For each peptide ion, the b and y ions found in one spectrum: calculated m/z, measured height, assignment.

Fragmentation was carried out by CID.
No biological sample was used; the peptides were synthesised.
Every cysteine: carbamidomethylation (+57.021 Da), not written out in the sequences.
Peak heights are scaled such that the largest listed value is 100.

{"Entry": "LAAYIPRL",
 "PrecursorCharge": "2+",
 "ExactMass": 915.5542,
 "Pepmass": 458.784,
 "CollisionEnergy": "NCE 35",
 "peaks": [
  {"m_z": 185.128, "I": 41, "label": "b(2)+"},
  {"m_z": 256.166, "I": 20, "label": "b(3)+"},
  {"m_z": 366.724, "I": 18, "label": "y(6)++"},
  {"m_z": 385.256, "I": 60, "label": "y(3)+"},
  {"m_z": 393.237, "I": 5, "label": "b(7)++"},
  {"m_z": 402.242, "I": 2, "label": "y(7)++"},
  {"m_z": 419.229, "I": 22, "label": "b(4)+"},
  {"m_z": 498.340, "I": 46, "label": "y(4)+"},
  {"m_z": 532.313, "I": 28, "label": "b(5)+"},
  {"m_z": 661.403, "I": 43, "label": "y(5)+"},
  {"m_z": 732.440, "I": 100, "label": "y(6)+"},
  {"m_z": 785.467, "I": 2, "label": "b(7)+"},
  {"m_z": 803.477, "I": 9, "label": "y(7)+"}
]}

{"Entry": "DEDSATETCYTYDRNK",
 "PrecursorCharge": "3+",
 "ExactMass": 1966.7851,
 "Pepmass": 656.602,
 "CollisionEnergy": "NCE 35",
 "peaks": [
  {"m_z": 245.077, "I": 15, "label": "b(2)+"},
  {"m_z": 360.104, "I": 7, "label": "b(3)+"},
  {"m_z": 417.257, "I": 1, "label": "y(3)+"},
  {"m_z": 447.136, "I": 5, "label": "b(4)+"},
  {"m_z": 518.173, "I": 5, "label": "b(5)+"},
  {"m_z": 560.248, "I": 2, "label": "y(8)++"},
  {"m_z": 610.772, "I": 10, "label": "y(9)++"},
  {"m_z": 619.221, "I": 4, "label": "b(6)+"},
  {"m_z": 675.293, "I": 15, "label": "y(10)++"},
  {"m_z": 725.817, "I": 37, "label": "y(11)++"},
  {"m_z": 748.263, "I": 1, "label": "b(7)+"},
  {"m_z": 761.336, "I": 41, "label": "y(12)++"},
  {"m_z": 796.395, "I": 6, "label": "y(6)+"},
  {"m_z": 804.852, "I": 64, "label": "y(13)++"},
  {"m_z": 854.326, "I": 5, "label": "b(14)++"},
  {"m_z": 862.365, "I": 100, "label": "y(14)++"}
]}

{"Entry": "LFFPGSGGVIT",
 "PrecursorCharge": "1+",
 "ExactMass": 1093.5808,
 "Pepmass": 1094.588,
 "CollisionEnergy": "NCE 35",
 "peaks": [
  {"m_z": 649.334, "I": 7, "label": "b(6)+"},
  {"m_z": 706.356, "I": 4, "label": "b(7)+"},
  {"m_z": 763.377, "I": 7, "label": "b(8)+"},
  {"m_z": 834.436, "I": 9, "label": "y(9)+"},
  {"m_z": 862.446, "I": 68, "label": "b(9)+"},
  {"m_z": 975.530, "I": 100, "label": "b(10)+"}
]}

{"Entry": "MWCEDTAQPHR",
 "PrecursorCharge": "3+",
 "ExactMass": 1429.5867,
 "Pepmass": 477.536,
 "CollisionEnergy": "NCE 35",
 "peaks": [
  {"m_z": 175.119, "I": 3, "label": "y(1)+"},
  {"m_z": 205.119, "I": 4, "label": "y(3)++"},
  {"m_z": 269.148, "I": 2, "label": "y(4)++"},
  {"m_z": 304.667, "I": 1, "label": "y(5)++"},
  {"m_z": 312.178, "I": 3, "label": "y(2)+"},
  {"m_z": 318.127, "I": 24, "label": "b(2)+"},
  {"m_z": 355.191, "I": 16, "label": "y(6)++"},
  {"m_z": 409.231, "I": 62, "label": "y(3)+"},
  {"m_z": 537.289, "I": 14, "label": "y(4)+"},
  {"m_z": 557.241, "I": 100, "label": "y(9)++"},
  {"m_z": 607.200, "I": 2, "label": "b(4)+"},
  {"m_z": 608.326, "I": 4, "label": "y(5)+"},
  {"m_z": 628.745, "I": 3, "label": "b(10)++"},
  {"m_z": 650.280, "I": 85, "label": "y(10)++"},
  {"m_z": 709.374, "I": 2, "label": "y(6)+"},
  {"m_z": 722.227, "I": 8, "label": "b(5)+"},
  {"m_z": 823.275, "I": 9, "label": "b(6)+"},
  {"m_z": 824.401, "I": 5, "label": "y(7)+"},
  {"m_z": 894.312, "I": 5, "label": "b(7)+"},
  {"m_z": 1022.371, "I": 1, "label": "b(8)+"}
]}

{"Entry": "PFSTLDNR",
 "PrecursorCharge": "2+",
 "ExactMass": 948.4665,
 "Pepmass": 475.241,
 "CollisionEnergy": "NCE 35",
 "peaks": [
  {"m_z": 175.119, "I": 3, "label": "y(1)+"},
  {"m_z": 245.128, "I": 30, "label": "b(2)+"},
  {"m_z": 289.162, "I": 61, "label": "y(2)+"},
  {"m_z": 332.160, "I": 9, "label": "b(3)+"},
  {"m_z": 404.189, "I": 11, "label": "y(3)+"},
  {"m_z": 426.714, "I": 3, "label": "y(7)++"},
  {"m_z": 433.208, "I": 5, "label": "b(4)+"},
  {"m_z": 517.273, "I": 11, "label": "y(4)+"},
  {"m_z": 546.292, "I": 6, "label": "b(5)+"},
  {"m_z": 618.321, "I": 14, "label": "y(5)+"},
  {"m_z": 661.319, "I": 41, "label": "b(6)+"},
  {"m_z": 705.353, "I": 100, "label": "y(6)+"},
  {"m_z": 775.362, "I": 3, "label": "b(7)+"},
  {"m_z": 852.421, "I": 13, "label": "y(7)+"}
]}